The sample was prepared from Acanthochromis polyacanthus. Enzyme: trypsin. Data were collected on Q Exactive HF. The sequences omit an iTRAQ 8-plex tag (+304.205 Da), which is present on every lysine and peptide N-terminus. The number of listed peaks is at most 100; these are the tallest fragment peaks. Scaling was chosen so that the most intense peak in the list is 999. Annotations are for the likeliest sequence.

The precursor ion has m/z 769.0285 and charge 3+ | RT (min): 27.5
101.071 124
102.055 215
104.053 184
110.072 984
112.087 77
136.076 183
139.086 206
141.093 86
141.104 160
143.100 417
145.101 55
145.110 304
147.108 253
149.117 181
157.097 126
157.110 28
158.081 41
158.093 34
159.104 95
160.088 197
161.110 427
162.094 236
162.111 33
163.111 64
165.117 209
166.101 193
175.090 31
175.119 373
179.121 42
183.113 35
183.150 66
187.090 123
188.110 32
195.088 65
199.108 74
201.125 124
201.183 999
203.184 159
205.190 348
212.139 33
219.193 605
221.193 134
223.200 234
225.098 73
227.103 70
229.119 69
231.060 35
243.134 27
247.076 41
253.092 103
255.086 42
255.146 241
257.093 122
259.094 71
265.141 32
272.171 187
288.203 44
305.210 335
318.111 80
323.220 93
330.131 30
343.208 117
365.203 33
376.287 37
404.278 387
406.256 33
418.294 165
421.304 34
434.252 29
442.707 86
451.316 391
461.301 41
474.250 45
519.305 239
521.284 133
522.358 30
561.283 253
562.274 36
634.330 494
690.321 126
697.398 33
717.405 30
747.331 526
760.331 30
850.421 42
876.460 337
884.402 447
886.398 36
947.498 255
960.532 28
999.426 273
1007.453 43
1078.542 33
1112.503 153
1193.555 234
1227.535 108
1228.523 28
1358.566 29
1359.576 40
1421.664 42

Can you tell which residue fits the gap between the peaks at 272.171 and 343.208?
The separation is 71.037, consistent with alanine (A) at residue mass 71.037.

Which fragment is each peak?
y1 +R = 175.119, y2 +P = 272.171, y3 +A = 343.208, y4 +M = 474.250, y5 +S = 561.283, y6 +E = 690.321, y7 +G = 747.331, y8 +H = 884.402, y8 2+ = 442.707, y9 +D = 999.426, y10 +I = 1112.503, y11 +D = 1227.535, y12 +M = 1358.566, b1 +V = 404.278, b2 +D = 519.305, b3 +D = 634.330, b5 +LE = 876.460, b6 +A = 947.498, b7 +M = 1078.542, b8 +D = 1193.555, b10 +ID = 1421.664, y1-NH3 = 158.093, y2-NH3 = 255.146, y4-NH3 2+ = 229.119, a1 = 376.287, internal AMD = 318.111, E immonium = 102.055, M immonium = 104.053, H immonium = 110.072, R-NH3 immonium = 112.087, whole tag = 305.210, y12 isotope = 1359.576

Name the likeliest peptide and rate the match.
VDDLEAMDIDHGESMAPR (0.99)